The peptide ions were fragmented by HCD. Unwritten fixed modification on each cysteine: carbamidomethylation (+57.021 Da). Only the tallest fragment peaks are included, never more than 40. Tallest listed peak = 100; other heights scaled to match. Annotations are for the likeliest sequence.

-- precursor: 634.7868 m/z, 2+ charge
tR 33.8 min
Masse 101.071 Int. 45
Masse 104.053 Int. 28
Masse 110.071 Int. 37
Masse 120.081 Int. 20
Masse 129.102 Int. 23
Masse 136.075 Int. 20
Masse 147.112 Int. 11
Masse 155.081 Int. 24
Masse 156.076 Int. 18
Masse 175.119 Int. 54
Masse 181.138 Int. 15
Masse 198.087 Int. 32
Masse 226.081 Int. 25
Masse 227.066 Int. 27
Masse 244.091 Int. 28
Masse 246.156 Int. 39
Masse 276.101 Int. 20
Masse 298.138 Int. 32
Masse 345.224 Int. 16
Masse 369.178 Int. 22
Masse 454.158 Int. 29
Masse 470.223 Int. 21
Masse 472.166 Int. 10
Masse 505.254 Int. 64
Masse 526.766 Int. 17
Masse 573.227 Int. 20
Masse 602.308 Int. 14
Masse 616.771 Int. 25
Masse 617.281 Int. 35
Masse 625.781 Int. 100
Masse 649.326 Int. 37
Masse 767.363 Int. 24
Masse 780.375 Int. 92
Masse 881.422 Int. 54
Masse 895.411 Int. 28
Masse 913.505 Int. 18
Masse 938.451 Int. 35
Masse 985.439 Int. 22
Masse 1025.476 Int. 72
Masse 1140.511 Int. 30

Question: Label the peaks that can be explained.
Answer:
101.07	a1
120.08	immonium F
175.12	y1
226.08	b2-18
227.07	b2-17
244.09	b2
246.16	y2
345.22	y3
472.17	b5-17
505.25	y4
625.78	prec-18^2+
780.38	y6
881.42	y7
938.45	y8
1025.48	y9
1140.51	y10

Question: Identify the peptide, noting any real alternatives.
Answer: QDSGTFQCVAR, 0.99